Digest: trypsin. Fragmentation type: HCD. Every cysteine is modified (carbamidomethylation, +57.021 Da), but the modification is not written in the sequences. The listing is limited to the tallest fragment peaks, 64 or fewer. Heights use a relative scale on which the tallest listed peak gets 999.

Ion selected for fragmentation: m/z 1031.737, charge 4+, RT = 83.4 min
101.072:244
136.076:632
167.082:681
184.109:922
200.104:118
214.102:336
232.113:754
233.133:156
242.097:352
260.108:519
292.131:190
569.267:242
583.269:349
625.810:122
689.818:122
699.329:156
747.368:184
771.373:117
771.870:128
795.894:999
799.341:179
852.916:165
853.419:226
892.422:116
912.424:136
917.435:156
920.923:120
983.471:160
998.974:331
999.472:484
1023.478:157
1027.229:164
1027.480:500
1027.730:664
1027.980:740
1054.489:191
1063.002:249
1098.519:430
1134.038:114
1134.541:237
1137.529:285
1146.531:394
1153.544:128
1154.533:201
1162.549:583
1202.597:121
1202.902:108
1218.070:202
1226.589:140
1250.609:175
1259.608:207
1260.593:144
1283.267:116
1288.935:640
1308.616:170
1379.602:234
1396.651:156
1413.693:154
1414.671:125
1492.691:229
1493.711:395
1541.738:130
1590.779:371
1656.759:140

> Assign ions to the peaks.
y4 = 583.269; y6 +TD = 799.341; y7 +L = 912.424; y8 +A = 983.471; y9 +Y = 1146.531; y10 +I = 1259.608; y12 +PH = 1493.711; y12 2+ = 747.368; y13 +P = 1590.779; y13 2+ = 795.894; y14 2+ +N = 852.916; y15 2+ +E = 917.435; y16 2+ +Y = 998.974; y17 2+ +Q = 1063.002; y18 2+ +A = 1098.519; y19 2+ +A = 1134.038; y20 2+ +G = 1162.549; y21 2+ +Q = 1226.589; y32 3+ = 1288.935; b2 +QM = 260.108; y17-NH3 2+ = 1054.489; y20-H2O 2+ = 1153.544; y21-NH3 2+ = 1218.070; b2-H2O = 242.097; b11-NH3 = 1379.602; b11-H2O 2+ = 689.818; b12-NH3 = 1492.691; b14-NH3 2+ = 892.422; b15-NH3 2+ = 920.923; b19-NH3 2+ = 1137.529; a1 = 101.072; a2 = 232.113; parent-H2O 4+ = 1027.229; parent-NH3 4+ = 1027.480; int. AQ = 200.104; int. YQ = 292.131; imm Y = 136.076; y14 2+ 13C = 853.419; y16 2+ 13C = 999.472; parent-NH3 4+ 13C = 1027.730; parent-NH3 4+ 13C2 = 1027.980; y19 2+ 13C = 1134.541

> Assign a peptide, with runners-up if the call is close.
QMPYFTDREIDLYQGAAQYENPPHIYALTDNMYR (0.99)

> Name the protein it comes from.
Unconventional myosin-If (MYO1F, O00160), residues 62 to 95.

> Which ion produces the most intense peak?
It is y13 2+ at m/z 795.894: the last 13 residues (PPHIYALTDNMYR), charge 2+.